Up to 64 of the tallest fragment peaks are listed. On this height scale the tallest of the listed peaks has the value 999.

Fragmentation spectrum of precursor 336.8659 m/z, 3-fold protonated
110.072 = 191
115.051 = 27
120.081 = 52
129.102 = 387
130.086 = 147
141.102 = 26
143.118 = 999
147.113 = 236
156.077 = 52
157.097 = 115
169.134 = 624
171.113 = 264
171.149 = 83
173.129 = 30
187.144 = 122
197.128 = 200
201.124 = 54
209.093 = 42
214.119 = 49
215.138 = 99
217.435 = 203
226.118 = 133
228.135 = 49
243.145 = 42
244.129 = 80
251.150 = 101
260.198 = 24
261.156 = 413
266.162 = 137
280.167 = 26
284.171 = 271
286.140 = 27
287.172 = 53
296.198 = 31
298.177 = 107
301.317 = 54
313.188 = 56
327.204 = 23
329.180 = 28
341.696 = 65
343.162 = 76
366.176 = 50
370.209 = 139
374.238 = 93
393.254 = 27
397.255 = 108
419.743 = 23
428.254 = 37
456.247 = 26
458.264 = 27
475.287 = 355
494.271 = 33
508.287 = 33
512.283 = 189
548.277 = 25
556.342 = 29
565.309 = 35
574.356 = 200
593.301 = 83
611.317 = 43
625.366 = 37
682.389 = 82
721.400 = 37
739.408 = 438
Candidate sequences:
- AVVGGLDIHK: 99%
Formula: C45H77N13O13; Monoisotopic mass: 1007.5764 Da; Error: -0.5 ppm; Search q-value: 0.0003; From protein: Calcineurin subunit B type 1 (Ppp3r1, Q63810); Position in protein: 155-164; Protein's organism: Mus musculus; Measured neutral mass: 1007.576 Da; Peptide ends: one end was not made by the enzyme; Stretches of unproven order: A1-V2
Fragment assignments:
110.072 = 191 = H immonium
115.051 = 27 = internal-GG
120.081 = 52 = ?
129.102 = 387 = y1-H2O
130.086 = 147 = y1-NH3
141.102 = 26 = ?
143.118 = 999 = a2
147.113 = 236 = y1
156.077 = 52 = ?
157.097 = 115 = internal-VG
169.134 = 624 = ?
171.113 = 264 = b2
171.149 = 83 = ?
173.129 = 30 = ?
187.144 = 122 = ?
197.128 = 200 = ?
201.124 = 54 = ?
209.093 = 42 = ?
214.119 = 49 = internal-VGG
215.138 = 99 = ?
217.435 = 203 = ?
226.118 = 133 = ?
228.135 = 49 = internal-GGL
243.145 = 42 = ?
244.129 = 80 = ?
251.150 = 101 = internal-IH
260.198 = 24 = ?
261.156 = 413 = ?
266.162 = 137 = y2-H2O
280.167 = 26 = ?
284.171 = 271 = y2
286.140 = 27 = internal-GLD
287.172 = 53 = ?
296.198 = 31 = ?
298.177 = 107 = ?
301.317 = 54 = ?
313.188 = 56 = y5++
327.204 = 23 = b4
329.180 = 28 = ?
341.696 = 65 = y6++
343.162 = 76 = internal-GGLD
366.176 = 50 = internal-DIH
370.209 = 139 = y7++
374.238 = 93 = ?
393.254 = 27 = ?
397.255 = 108 = y3
419.743 = 23 = y8++
428.254 = 37 = ?
456.247 = 26 = ?
458.264 = 27 = ?
475.287 = 355 = ?
494.271 = 33 = y4-H2O
508.287 = 33 = ?
512.283 = 189 = y4
548.277 = 25 = ?
556.342 = 29 = ?
565.309 = 35 = ?
574.356 = 200 = ?
593.301 = 83 = ?
611.317 = 43 = ?
625.366 = 37 = y5
682.389 = 82 = y6
721.400 = 37 = y7-H2O
739.408 = 438 = y7

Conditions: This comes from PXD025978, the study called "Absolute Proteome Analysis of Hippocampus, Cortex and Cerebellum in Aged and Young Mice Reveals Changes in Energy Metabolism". The sample is from Mus musculus. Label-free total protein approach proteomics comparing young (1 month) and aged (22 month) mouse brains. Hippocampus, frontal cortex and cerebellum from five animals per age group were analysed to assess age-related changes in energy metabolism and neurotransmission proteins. Conditions of this sample: strain: C57BL/10J; extract: SDS lysate, MED FASP LysC and trypsin digest. The proteins underwent trypsin digestion. How were the spectra acquired? On Q Exactive HF, using HCD.